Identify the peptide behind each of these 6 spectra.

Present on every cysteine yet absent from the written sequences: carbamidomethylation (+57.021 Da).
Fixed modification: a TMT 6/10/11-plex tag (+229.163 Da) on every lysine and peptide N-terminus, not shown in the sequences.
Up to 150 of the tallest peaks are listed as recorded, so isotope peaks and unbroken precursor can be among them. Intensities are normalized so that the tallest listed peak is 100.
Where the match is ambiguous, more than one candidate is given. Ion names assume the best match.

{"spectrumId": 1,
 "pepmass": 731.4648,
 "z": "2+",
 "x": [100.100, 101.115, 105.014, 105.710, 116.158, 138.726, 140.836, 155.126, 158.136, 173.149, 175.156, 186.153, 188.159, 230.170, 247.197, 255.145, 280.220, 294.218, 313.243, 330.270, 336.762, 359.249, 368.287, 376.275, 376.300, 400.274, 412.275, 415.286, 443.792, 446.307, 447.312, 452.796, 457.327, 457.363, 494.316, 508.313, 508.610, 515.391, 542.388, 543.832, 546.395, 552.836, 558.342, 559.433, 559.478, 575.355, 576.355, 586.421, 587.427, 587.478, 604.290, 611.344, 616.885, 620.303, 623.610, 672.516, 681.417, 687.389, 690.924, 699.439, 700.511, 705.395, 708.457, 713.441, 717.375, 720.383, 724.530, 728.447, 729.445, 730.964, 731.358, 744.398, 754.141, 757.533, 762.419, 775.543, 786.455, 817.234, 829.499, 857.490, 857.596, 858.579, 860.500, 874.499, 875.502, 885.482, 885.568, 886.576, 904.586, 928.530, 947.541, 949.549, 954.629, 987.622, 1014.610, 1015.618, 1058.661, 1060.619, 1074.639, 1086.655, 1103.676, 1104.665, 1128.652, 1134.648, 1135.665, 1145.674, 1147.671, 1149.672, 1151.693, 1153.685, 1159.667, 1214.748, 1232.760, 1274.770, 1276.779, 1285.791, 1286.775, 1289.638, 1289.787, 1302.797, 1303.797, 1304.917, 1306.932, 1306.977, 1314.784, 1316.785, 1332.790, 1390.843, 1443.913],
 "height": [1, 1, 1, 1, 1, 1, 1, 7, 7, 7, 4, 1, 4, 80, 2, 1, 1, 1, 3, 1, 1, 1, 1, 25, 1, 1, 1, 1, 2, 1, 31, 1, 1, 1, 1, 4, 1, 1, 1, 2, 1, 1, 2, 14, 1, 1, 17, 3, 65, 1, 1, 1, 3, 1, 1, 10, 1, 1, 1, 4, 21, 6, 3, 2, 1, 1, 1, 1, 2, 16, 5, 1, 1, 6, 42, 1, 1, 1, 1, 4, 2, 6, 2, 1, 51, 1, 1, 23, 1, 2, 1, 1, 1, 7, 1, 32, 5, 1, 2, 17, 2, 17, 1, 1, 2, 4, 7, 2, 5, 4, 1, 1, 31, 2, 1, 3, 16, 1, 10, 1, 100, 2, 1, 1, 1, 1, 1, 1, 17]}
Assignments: 230.17 = tag ion | 359.25 = y1-NH3+ | 376.28 = y1+ | 443.79 = b4++ | 447.31 = y2+ | 508.31 = b5++ | 543.83 = b6++ | 558.34 = y3-H2O+ | 559.43 = a1+ | 576.36 = y3+ | 587.43 = b1+ | 672.52 = a2+ | 687.39 = y4-H2O+ | 700.51 = b2+ | 705.40 = y4+ | 757.53 = b3+ | 762.42 = y5+ | 857.49 = y6-H2O+ | 858.58 = a4+ | 875.50 = y6+ | 886.58 = b4+ | 987.62 = a5+ | 1015.62 = b5+ | 1058.66 = a6+ | 1086.66 = b6+
Leading candidate: KIGEEAK (99%)
PTMs: only the fixed ones
Residues the ladder does not order: none

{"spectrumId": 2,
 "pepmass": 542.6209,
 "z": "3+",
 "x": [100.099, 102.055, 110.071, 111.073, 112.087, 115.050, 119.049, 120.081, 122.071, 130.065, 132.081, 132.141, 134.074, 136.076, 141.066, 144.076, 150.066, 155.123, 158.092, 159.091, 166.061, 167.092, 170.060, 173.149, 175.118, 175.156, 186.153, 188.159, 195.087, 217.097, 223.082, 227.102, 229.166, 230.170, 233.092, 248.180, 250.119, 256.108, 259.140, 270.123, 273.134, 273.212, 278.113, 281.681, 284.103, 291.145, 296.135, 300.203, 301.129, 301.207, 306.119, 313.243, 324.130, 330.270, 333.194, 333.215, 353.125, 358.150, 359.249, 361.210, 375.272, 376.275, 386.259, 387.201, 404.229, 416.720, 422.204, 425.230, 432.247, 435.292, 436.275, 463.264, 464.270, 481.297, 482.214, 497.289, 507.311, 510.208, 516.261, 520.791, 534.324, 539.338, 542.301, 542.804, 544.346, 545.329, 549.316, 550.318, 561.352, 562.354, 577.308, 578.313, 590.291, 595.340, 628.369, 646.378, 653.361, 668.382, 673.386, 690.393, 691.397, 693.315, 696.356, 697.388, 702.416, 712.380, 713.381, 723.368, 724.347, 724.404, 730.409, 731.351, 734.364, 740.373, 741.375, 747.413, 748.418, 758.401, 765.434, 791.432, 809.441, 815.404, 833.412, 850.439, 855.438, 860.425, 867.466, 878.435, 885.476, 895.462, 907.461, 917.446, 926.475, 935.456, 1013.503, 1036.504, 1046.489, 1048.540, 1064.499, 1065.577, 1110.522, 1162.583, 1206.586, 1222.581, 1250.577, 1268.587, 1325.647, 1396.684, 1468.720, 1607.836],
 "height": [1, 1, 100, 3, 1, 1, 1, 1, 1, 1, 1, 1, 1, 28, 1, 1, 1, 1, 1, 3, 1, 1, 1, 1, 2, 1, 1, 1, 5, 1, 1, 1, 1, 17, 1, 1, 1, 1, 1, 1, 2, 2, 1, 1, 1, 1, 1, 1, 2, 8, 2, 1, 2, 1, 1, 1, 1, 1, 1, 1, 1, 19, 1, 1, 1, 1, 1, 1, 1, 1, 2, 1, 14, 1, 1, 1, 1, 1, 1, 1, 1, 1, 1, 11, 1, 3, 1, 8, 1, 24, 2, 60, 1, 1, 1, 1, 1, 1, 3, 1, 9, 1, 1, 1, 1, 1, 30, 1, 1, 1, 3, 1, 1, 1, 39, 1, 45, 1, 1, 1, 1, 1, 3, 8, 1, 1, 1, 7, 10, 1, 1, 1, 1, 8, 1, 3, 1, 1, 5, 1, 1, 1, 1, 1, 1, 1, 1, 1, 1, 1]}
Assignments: 102.06 = imm(E) | 110.07 = imm(H) | 111.07 = imm(H) isotope | 136.08 = imm(Y) | 159.09 = imm(W) | 167.09 = int(HG-CO) | 195.09 = int(HG) | 230.17 = tag ion | 250.12 = int(YN-CO) | 273.13 = int(YH-CO) | 273.21 = a1+ | 278.11 = int(YN) | 281.68 = y2++ | 301.13 = int(YH) | 301.21 = b1+ | 306.12 = int(HGE-H2O) | 324.13 = int(HGE) | 358.15 = int(YHG) | 359.25 = y1-NH3+ | 376.28 = y1+ | 436.28 = a2+ | 464.27 = b2+ | 510.21 = int(HGEW) | 516.26 = y6-NH3++ | 544.35 = y2-H2O+ | 545.33 = y2-NH3+ | 550.32 = a3+ | 562.35 = y2+ | 578.31 = b3+ | 673.39 = y3-H2O+ | 691.40 = y3+ | 713.38 = a4+ | 723.37 = b4-H2O+ | 724.35 = b4-NH3+ | 730.41 = y4-H2O+ | 741.38 = b4+ | 748.42 = y4+ | 850.44 = a5+ | 860.43 = b5-H2O+ | 867.47 = y5-H2O+ | 878.44 = b5+ | 885.48 = y5+ | 907.46 = a6+ | 917.45 = b6-H2O+ | 935.46 = b6+ | 1036.50 = a7+ | 1046.49 = b7-H2O+ | 1048.54 = y6+ | 1064.50 = b7+ | 1162.58 = y7+ | 1222.58 = a8+ | 1250.58 = b8+ | 1325.65 = y8+
Leading candidate: AYNYHGEWK (99%)
PTMs: only the fixed ones
Residues the ladder does not order: none

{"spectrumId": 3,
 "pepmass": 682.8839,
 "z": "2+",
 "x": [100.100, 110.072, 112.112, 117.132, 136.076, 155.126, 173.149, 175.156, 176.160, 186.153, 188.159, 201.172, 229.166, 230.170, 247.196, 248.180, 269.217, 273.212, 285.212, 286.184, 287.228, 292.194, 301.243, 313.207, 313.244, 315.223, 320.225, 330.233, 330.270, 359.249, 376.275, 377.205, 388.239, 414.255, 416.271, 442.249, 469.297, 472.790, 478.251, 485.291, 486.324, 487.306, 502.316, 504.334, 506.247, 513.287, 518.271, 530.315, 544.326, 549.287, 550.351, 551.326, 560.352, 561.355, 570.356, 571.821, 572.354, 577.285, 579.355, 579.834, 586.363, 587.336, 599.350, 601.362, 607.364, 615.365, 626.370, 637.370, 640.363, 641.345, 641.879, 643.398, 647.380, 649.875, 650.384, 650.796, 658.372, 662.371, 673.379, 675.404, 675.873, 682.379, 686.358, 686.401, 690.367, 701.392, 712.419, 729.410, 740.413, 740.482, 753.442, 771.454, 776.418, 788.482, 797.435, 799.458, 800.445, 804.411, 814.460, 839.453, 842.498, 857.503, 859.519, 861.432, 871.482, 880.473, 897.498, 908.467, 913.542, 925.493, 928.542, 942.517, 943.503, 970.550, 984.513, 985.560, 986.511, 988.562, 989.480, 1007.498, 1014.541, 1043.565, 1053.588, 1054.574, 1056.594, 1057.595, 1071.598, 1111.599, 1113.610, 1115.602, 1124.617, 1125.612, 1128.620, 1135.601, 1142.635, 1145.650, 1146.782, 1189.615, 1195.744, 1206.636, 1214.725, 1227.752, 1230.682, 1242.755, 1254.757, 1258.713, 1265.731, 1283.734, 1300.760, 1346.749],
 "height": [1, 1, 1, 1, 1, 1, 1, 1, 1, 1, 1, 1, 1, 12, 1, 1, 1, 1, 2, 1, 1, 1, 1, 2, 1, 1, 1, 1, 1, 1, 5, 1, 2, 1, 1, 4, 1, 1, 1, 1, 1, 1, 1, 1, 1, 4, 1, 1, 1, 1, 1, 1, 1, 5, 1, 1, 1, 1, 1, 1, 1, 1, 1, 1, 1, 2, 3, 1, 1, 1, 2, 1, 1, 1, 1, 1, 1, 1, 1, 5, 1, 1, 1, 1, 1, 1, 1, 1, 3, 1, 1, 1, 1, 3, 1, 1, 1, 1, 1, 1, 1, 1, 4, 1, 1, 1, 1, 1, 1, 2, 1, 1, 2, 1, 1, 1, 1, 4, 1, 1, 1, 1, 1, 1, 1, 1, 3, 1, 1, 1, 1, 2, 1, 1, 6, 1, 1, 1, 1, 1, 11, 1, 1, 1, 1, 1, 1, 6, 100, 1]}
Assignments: 230.17 = tag ion | 359.25 = y1-NH3+ | 376.28 = y1+ | 377.21 = b1+ | 442.25 = b2-CH4SO+ | 478.25 = a2+ | 486.32 = y2-H2O+ | 487.31 = y2-NH3+ | 504.33 = y2+ | 506.25 = b2+ | 513.29 = b3-CH4SO+ | 544.33 = y3-NH3+ | 549.29 = a3+ | 561.36 = y3+ | 577.29 = b3+ | 626.37 = b4-CH4SO+ | 658.37 = y4-NH3+ | 662.37 = a4+ | 675.40 = y4+ | 690.37 = b4+ | 740.41 = b5-CH4SO+ | 771.45 = y5-NH3+ | 776.42 = a5+ | 788.48 = y5+ | 797.44 = b6-CH4SO+ | 804.41 = b5+ | 842.50 = y6-NH3+ | 859.52 = y6+ | 861.43 = b6+ | 925.49 = b7-CH4SO+ | 970.55 = y7-H2O+ | 988.56 = y7+
Leading candidate: M(+15.99)EALNGQK (90%)
PTMs: oxidation on M1
Residues the ladder does not order: none

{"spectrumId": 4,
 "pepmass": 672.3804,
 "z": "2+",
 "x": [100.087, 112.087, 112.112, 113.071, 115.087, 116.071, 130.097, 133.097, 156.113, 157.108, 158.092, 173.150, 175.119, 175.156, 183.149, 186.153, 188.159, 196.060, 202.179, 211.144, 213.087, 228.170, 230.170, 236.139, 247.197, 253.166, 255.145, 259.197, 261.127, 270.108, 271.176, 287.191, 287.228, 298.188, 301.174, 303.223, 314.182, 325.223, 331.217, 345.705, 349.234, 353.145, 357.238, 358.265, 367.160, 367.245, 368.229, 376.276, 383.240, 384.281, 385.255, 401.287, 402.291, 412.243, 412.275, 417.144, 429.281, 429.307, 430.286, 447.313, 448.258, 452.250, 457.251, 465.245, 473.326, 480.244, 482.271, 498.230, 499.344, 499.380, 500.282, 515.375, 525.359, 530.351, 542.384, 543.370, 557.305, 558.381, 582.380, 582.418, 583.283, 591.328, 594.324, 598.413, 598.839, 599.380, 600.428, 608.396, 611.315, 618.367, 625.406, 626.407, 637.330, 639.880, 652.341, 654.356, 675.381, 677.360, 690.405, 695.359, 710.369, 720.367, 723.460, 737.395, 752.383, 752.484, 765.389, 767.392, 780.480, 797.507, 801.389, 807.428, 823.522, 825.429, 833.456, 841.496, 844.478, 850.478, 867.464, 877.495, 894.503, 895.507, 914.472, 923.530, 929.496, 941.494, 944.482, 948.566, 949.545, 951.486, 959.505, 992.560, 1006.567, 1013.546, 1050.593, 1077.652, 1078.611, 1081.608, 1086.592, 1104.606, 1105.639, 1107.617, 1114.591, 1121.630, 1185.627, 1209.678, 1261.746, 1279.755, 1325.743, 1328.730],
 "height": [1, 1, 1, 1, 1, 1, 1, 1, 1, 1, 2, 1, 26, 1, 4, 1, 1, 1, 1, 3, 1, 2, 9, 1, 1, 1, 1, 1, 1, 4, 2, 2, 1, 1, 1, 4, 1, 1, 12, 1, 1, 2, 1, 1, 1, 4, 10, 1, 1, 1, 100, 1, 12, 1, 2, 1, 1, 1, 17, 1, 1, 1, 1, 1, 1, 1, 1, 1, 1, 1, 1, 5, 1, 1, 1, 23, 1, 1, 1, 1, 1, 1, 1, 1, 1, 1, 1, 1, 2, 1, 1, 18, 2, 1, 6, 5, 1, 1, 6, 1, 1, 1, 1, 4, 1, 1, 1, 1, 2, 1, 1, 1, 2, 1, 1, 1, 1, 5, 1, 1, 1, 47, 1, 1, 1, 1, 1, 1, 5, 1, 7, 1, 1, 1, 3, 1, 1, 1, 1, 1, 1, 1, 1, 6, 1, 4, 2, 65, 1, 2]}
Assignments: 112.09 = imm(R-NH3) | 157.11 = y1-H2O+ | 158.09 = y1-NH3+ | 175.12 = y1+ | 183.15 = int(PL-CO) | 211.14 = int(PL) | 213.09 = int(DP) | 230.17 = tag ion | 261.13 = int(LM(+15.99)) | 270.11 = int(PGD) | 271.18 = y2-NH3+ | 303.22 = a1+ | 331.22 = b1+ | 367.16 = int(PGDP) | 367.25 = y3-H2O+ | 368.23 = y3-NH3+ | 385.26 = y3+ | 402.29 = a2+ | 412.28 = b2-H2O+ | 417.14 = int(M(+15.99)PGD) | 430.29 = b2+ | 480.24 = int(PGDPL) | 482.27 = y4-H2O+ | 500.28 = y4+ | 515.38 = a3+ | 525.36 = b3-H2O+ | 543.37 = b3+ | 557.31 = y5+ | 626.41 = b4-CH4SO+ | 637.33 = y6-NH3+ | 654.36 = y6+ | 690.41 = b4+ | 723.46 = b5-CH4SO+ | 737.40 = y7-CH4SO+ | 780.48 = b6-CH4SO+ | 801.39 = y7+ | 844.48 = b6+ | 850.48 = y8-CH4SO+ | 895.51 = b7-CH4SO+ | 914.47 = y8+ | 941.49 = b7-H2O+ | 949.55 = y9-CH4SO+ | 959.51 = b7+ | 992.56 = b8-CH4SO+ | 1013.55 = y9+ | 1105.64 = b9-CH4SO+
Leading candidate: TVLM(+15.99)PGDPLR (99%)
PTMs: oxidation on M4
Residues the ladder does not order: P8-L9

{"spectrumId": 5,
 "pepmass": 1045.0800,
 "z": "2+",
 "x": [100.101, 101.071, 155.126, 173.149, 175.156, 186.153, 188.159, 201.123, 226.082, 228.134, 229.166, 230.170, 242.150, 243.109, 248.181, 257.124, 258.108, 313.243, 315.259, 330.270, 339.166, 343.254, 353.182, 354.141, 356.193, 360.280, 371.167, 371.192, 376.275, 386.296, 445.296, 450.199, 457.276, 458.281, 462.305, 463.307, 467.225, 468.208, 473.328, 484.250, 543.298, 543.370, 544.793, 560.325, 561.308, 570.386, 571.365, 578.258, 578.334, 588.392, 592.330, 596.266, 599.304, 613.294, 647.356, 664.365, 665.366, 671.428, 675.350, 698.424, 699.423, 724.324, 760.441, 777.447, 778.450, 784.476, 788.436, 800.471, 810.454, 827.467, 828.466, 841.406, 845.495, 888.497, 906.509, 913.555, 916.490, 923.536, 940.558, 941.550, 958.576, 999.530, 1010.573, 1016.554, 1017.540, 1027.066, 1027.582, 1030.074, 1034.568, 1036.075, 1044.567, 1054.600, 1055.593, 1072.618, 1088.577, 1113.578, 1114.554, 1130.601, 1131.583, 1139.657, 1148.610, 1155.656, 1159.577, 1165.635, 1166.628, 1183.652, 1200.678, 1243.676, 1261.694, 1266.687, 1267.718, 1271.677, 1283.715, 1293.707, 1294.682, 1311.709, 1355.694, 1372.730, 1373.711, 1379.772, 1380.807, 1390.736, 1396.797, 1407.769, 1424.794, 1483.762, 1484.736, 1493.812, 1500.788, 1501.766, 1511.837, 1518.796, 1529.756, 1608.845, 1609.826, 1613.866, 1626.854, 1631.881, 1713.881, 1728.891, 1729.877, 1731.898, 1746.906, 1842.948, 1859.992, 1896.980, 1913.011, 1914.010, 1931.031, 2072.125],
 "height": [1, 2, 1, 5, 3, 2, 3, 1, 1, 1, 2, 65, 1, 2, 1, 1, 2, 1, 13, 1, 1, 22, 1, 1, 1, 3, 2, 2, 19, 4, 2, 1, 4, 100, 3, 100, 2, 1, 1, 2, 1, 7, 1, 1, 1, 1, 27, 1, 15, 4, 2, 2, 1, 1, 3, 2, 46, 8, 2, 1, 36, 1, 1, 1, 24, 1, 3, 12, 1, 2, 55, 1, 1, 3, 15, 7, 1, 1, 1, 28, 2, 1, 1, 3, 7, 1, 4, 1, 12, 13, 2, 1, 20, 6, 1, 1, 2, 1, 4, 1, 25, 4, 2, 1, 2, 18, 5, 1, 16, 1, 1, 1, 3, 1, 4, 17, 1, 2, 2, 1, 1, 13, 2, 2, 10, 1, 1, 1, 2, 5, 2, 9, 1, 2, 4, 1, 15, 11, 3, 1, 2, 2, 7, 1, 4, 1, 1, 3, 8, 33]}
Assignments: 101.07 = imm(Q) | 201.12 = int(IS) | 228.13 = int(LN) | 230.17 = tag ion | 242.15 = int(IQ) | 243.11 = int(NQ) | 257.12 = int(QQ) | 258.11 = int(QE) | 315.26 = a1+ | 343.25 = b1+ | 353.18 = int(IQE-H2O) | 356.19 = int(LNQ) | 371.17 = int(NQQ) | 371.19 = int(IQE) | 376.28 = y1+ | 445.30 = y2-H2O+ | 458.28 = b2+ | 463.31 = y2+ | 484.25 = int(LNQQ) | 543.37 = a3+ | 560.33 = y3-H2O+ | 561.31 = y3-NH3+ | 571.37 = b3+ | 578.33 = y3+ | 647.36 = y4-H2O+ | 665.37 = y4+ | 671.43 = a4+ | 699.42 = b4+ | 760.44 = y5-H2O+ | 778.45 = y5+ | 800.47 = a5+ | 810.45 = b5-H2O+ | 828.47 = b5+ | 888.50 = y6-H2O+ | 906.51 = y6+ | 913.56 = a6+ | 923.54 = b6-H2O+ | 941.55 = b6+ | 1016.55 = y7-H2O+ | 1017.54 = y7-NH3+ | 1034.57 = y7+ | 1036.08 = prec-H2O++ | 1055.59 = b7+ | 1130.60 = y8-H2O+ | 1131.58 = y8-NH3+ | 1148.61 = y8+ | 1155.66 = a8+ | 1165.64 = b8-H2O+ | 1166.63 = b8-NH3+ | 1183.65 = b8+ | 1243.68 = y9-H2O+ | 1261.69 = y9+ | 1283.72 = a9+ | 1293.71 = b9-H2O+ | 1294.68 = b9-NH3+ | 1311.71 = b9+ | 1372.73 = y10-H2O+ | 1373.71 = y10-NH3+ | 1390.74 = y10+ | 1396.80 = a10+ | 1407.77 = b10-NH3+ | 1424.79 = b10+ | 1493.81 = b11-H2O+ | 1500.79 = y11-H2O+ | 1501.77 = y11-NH3+ | 1511.84 = b11+ | 1518.80 = y11+ | 1608.85 = b12-H2O+ | 1609.83 = b12-NH3+ | 1613.87 = y12-H2O+ | 1626.85 = b12+ | 1631.88 = y12+ | 1713.88 = b13+ | 1728.89 = y13-H2O+ | 1729.88 = y13-NH3+ | 1746.91 = y13+
Leading candidate: LDIQELNQQISDSK (99%)
PTMs: only the fixed ones
Residues the ladder does not order: none

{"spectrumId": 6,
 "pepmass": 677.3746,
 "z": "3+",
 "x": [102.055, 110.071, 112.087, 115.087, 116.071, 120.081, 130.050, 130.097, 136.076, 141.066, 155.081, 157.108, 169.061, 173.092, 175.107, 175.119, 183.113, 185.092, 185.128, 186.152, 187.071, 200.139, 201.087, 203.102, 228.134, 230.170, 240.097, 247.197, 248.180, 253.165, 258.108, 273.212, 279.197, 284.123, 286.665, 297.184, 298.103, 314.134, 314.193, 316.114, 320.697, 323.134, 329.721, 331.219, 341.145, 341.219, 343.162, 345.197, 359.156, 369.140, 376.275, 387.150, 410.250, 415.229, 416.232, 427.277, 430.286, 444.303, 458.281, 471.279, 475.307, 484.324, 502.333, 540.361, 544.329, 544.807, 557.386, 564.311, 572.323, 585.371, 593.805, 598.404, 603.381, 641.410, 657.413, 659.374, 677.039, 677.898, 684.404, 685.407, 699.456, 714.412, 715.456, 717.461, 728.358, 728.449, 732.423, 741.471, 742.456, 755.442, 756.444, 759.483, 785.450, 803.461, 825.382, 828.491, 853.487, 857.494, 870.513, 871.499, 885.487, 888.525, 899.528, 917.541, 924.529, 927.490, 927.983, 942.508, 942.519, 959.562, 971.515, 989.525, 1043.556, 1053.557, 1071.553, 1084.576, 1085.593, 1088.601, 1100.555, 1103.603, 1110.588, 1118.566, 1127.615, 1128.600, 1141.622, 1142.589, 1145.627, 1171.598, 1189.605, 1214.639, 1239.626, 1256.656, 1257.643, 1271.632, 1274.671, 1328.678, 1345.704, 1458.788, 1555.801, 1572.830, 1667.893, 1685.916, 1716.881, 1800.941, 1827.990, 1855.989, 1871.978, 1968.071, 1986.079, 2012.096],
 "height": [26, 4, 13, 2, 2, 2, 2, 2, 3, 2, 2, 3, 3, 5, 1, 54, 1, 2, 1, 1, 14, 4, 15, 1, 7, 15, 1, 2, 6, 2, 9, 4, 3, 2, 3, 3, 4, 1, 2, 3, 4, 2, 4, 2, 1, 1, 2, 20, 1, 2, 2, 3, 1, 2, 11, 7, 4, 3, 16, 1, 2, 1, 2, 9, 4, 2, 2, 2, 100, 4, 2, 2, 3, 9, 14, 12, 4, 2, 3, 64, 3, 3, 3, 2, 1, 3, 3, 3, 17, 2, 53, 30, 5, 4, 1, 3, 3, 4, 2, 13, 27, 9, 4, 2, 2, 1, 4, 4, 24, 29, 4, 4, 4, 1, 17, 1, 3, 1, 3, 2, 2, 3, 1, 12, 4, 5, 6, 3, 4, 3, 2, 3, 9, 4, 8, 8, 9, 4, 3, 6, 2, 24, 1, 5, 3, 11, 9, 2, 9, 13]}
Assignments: 102.06 = imm(E) | 112.09 = imm(R-NH3) | 157.11 = y1-H2O+ | 169.06 = int(EG-H2O) | 173.09 = int(AE-CO) | 175.11 = int(TT-CO) | 175.12 = y1+ | 185.09 = int(TT-H2O) | 185.13 = int(IA) | 187.07 = int(EG) | 200.14 = int(LN-CO) | 201.09 = int(AE) | 203.10 = int(TT) | 228.13 = int(LN) | 230.17 = tag ion | 240.10 = int(AEG-H2O) | 258.11 = int(AEG) | 279.20 = y4++ | 298.10 = int(EGE-H2O) | 314.19 = y2-NH3+ | 316.11 = int(EGE) | 329.72 = y5++ | 331.22 = y2+ | 341.22 = int(LNI) | 345.20 = b1+ | 387.15 = int(AEGE) | 427.28 = y3-NH3+ | 430.29 = a2+ | 444.30 = y3+ | 458.28 = b2+ | 471.28 = y8-H2O++ | 484.32 = int(TLLR) | 540.36 = y4-NH3+ | 544.33 = a3+ | 544.81 = y9++ | 557.39 = y4+ | 564.31 = y10-H2O++ | 572.32 = b3+ | 641.41 = y5-NH3+ | 657.41 = a4+ | 685.41 = b4+ | 728.45 = a5+ | 741.47 = y6-H2O+ | 742.46 = y6-NH3+ | 756.44 = b5+ | 759.48 = y6+ | 857.49 = a6+ | 870.51 = y7-H2O+ | 871.50 = y7-NH3+ | 885.49 = b6+ | 888.53 = y7+ | 942.51 = b7+ | 959.56 = y8+ | 1043.56 = a8+ | 1071.55 = b8+ | 1088.60 = y9+ | 1127.62 = y10-H2O+ | 1128.60 = y10-NH3+ | 1142.59 = b9+ | 1145.63 = y10+ | 1256.66 = y11-H2O+ | 1257.64 = y11-NH3+ | 1271.63 = b10+ | 1274.67 = y11+ | 1328.68 = y12-NH3+ | 1345.70 = y12+ | 1458.79 = y13+ | 1555.80 = y14-NH3+ | 1572.83 = y14+ | 1667.89 = y15-H2O+ | 1685.92 = y15+ | 1827.99 = a15+ | 1855.99 = b15+
Leading candidate: DLNIAEGEAETTLLRR (99%)
PTMs: only the fixed ones
Residues the ladder does not order: none

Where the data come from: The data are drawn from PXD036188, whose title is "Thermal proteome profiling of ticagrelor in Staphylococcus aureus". Sample source (organism): Staphylococcus aureus. Recorded for this sample: tmt mix: ticagrelor doses and temperatures (2D thermal proteome profiling). Digestion: trypsin. The instrument was Q Exactive.